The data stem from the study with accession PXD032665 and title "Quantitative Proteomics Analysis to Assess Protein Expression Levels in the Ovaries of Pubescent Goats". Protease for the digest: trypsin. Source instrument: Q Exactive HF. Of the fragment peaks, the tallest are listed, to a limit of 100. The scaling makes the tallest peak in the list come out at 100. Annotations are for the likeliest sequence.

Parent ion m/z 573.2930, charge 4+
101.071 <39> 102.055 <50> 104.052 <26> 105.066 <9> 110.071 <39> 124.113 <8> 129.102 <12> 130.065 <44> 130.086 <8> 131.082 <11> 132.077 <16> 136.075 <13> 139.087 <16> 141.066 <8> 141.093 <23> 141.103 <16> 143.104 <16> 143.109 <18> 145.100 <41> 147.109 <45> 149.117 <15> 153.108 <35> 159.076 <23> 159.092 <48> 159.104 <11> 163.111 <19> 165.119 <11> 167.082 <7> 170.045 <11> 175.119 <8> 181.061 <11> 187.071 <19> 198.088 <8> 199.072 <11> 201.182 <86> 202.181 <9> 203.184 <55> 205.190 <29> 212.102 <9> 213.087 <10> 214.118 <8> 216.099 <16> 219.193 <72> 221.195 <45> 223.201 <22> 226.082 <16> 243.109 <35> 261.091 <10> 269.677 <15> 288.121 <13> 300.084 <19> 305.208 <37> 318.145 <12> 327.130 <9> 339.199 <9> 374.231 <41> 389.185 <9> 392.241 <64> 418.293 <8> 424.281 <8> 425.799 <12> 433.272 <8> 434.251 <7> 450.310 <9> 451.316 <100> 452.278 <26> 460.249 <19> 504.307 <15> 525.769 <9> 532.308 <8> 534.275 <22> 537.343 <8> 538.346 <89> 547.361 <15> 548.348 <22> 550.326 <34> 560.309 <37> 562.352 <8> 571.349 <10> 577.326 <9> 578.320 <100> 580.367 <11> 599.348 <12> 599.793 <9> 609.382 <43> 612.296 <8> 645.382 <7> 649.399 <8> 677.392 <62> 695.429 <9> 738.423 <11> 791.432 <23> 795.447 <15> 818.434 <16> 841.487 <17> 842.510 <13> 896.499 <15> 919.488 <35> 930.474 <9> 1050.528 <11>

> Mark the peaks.
y1	451.316
y2	538.346
y2(2+)	269.677
y3	609.382
y4	738.423
y5	795.447
y6	896.499
b1	392.241
b2	578.320
b3	677.392
b4	791.432
b5	919.488
b6	1050.528
y9-NH3(2+)	612.296
b2-H2O	560.309
a2	550.326
a3	649.399
immonium Q	101.071
immonium E	102.055
immonium M	104.052
immonium W	159.092
intact tag	305.208

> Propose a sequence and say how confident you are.
[+304.2054]-SWVNQMESQTGEASK[+304.2054]
Assignment confidence: 99%
Competing matches: n/a

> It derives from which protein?
Ras GTPase-activating-like protein IQGAP1 (A0A8C2SDX6), residues 1129 to 1143; it is shared, with other genes numbering 10.

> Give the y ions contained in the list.
y1, y2, y3, y4, y5 and y6.